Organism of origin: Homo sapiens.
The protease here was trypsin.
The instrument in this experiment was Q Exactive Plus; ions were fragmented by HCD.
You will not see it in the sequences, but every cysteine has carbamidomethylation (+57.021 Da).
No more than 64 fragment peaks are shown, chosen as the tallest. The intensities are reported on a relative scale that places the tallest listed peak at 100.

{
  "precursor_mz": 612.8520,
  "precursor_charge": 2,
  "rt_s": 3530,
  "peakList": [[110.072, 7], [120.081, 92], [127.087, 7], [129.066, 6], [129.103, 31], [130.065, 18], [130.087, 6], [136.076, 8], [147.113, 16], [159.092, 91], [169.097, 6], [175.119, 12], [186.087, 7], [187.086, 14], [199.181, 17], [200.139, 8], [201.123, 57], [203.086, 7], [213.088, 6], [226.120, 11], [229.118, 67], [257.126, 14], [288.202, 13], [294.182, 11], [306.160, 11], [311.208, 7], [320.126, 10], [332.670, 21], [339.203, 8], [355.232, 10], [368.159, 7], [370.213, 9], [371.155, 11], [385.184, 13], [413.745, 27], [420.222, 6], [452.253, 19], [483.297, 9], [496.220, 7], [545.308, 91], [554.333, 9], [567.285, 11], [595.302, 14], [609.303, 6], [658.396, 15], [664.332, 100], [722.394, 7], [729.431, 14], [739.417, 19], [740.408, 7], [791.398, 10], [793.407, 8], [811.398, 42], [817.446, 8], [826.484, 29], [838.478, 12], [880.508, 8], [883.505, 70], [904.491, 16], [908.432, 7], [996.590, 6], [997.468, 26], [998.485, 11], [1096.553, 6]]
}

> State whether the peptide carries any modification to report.
No, there is none to report.

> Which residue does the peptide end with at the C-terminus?
Lysine, i.e. K.

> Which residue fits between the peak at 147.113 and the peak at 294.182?
With a residue mass of 147.068, phenylalanine (F) matches the gap of 147.069.

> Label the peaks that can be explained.
y1 +K 147.113
y2 +F 294.182
y5 +PPG 545.308
y6 +L 658.396
y7 +A 729.431
y8 +P 826.484
y8^2+ 413.745
y9 +G 883.505
y10 +I 996.590
b2 +DL 229.118
y1-18 129.103
y1-17 130.087
a2 201.123
int(GPA) 226.120
int(IGPA) 339.203
imm F 120.081

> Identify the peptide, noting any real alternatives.
DLIGPALPPGFK
Estimated probability: 0.99
Not ruled out: none found

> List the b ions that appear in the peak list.
b2.

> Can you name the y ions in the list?
y1, y2, y5, y6, y7, y8, y9 and y10.